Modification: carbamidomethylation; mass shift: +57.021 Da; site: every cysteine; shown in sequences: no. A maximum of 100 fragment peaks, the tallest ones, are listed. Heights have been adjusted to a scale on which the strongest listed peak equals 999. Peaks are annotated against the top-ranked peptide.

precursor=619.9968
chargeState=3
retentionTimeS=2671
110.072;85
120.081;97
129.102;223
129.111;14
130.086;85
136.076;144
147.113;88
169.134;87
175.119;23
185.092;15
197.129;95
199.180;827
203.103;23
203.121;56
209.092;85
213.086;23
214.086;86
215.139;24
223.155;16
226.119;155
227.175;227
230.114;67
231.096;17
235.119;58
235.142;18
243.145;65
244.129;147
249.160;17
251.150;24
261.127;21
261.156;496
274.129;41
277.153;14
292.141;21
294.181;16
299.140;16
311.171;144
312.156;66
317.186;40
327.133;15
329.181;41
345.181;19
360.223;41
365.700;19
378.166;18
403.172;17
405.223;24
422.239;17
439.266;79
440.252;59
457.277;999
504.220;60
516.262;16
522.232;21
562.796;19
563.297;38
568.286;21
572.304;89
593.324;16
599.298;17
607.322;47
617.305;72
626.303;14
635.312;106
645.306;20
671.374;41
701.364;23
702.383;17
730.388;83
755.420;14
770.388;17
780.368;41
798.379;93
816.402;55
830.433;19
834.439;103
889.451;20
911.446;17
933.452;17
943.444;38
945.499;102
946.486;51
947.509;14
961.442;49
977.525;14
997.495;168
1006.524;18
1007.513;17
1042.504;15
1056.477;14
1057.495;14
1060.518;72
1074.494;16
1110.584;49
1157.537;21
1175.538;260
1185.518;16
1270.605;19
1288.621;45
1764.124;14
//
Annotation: 110.072 imm H, 129.102 y1-H2O, 130.086 y1-NH3, 136.076 imm Y, 147.113 y1, 169.134 internal-PV-CO, 185.092 internal-DP-CO, 197.129 internal-PV, 199.180 a2, 203.103 internal-TE-CO, 213.086 internal-DP, 215.139 internal-LT, 223.155 internal-HL-CO, 227.175 b2, 231.096 internal-TE, 235.119 internal-PH, 243.145 y2-H2O, 244.129 y2-NH3, 249.160 internal-LY-CO, 251.150 internal-HL, 261.156 y2, 277.153 internal-LY, 292.141 internal-GPH, 299.140 internal-YY-CO, 311.171 internal-PVN, 312.156 internal-VDP, 327.133 internal-YY, 360.223 y3, 365.700 b7-H2O++, 378.166 internal-YVD, 405.223 internal-GPHL, 422.239 b8-H2O++, 439.266 y4-H2O, 440.252 y4-NH3, 457.277 y4, 572.304 y5, 593.324 b6-H2O, 671.374 y6, 701.364 b12++, 730.388 b7-H2O, 816.402 y14++, 834.439 y7, 997.495 y8, 1006.524 b9-H2O, 1110.584 y9
Suggested sequence: LLTEGPHLYYVDPVNK (99%)
PTMs: none
Formula: C87H132N20O25
Precursor mass error: +0.7 ppm
Bonds covered: 10 of 15
From protein: 3-phosphoinositide-dependent protein kinase 1 (PDPK1, O15530)
Organism: Homo sapiens
Neutral mass: 1856.969 Da
Order taken from the database: T3-H7

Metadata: The sample was prepared from Homo sapiens. The data were collected using HCD fragmentation.